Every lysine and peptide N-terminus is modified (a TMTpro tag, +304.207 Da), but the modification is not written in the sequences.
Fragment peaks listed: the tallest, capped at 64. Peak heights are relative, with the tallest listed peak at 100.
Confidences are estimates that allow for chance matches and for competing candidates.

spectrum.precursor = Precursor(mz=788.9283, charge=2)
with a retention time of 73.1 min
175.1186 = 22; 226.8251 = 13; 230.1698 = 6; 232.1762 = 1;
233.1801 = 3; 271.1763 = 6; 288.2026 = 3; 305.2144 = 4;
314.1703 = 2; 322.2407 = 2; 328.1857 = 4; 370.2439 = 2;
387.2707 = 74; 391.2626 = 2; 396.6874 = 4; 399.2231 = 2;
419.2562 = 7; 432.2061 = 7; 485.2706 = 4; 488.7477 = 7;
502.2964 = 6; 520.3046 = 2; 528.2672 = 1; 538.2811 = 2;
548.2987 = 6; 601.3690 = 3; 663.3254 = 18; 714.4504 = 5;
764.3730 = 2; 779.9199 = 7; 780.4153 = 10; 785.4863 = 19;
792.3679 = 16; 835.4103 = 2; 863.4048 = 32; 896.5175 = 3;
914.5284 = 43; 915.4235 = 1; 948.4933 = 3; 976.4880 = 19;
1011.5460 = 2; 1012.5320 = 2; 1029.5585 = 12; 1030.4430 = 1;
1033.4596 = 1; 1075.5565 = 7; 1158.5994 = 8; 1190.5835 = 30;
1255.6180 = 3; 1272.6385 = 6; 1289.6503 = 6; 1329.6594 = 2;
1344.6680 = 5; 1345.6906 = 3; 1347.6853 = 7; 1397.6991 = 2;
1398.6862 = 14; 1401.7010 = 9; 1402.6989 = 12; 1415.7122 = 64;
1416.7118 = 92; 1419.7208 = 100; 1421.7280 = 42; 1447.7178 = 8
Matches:
1. NEDEALVDVLR: 0.99
Explained intensity: 49% | Backbone bonds with an ion: 10 of 10 | Protein: Leucine dehydrogenase (Bd2028, Q6MLI1)
Fragment assignments:
ion	m/z
y1	175.12
y2	288.20
y3	387.27
y4	502.30
y5	601.37
y6	714.45
y7	785.49
y8	914.53
y9	1029.56
y10	1158.60
b1	419.26
b2	548.30
b3	663.33
b4	792.37
b5	863.40
b6	976.49
b7	1075.56
b8	1190.58
b9	1289.65
y2-NH3	271.18
y3-NH3	370.24
y4-NH3	485.27
y8-H2O	896.52
y9-H2O	1011.55
y9-NH3	1012.53
a1	391.26
a2	520.30
a4	764.37
a5	835.41
a6	948.49
prec-H2O²⁺	779.92
prec-NH3²⁺	780.42
int EAL	314.17
int LVD	328.19
int ALVD	399.22
whole tag	305.21

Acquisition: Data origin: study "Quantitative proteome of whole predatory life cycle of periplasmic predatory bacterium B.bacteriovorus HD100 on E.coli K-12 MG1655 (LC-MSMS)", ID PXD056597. The sample analysed here came from Bdellovibrio bacteriovorus HD100. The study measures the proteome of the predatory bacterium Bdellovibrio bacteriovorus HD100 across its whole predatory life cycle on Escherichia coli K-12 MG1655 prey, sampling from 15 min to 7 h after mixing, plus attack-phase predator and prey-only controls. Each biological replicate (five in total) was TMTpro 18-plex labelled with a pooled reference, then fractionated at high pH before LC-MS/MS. Sample details: strain: HD100 and K-12 MG1655; material: cell pellet; genotype: wild type; medium: Ca/HEPES buffer. The peptides come from proteins digested with trypsin. These spectra were measured on Orbitrap Fusion Lumos.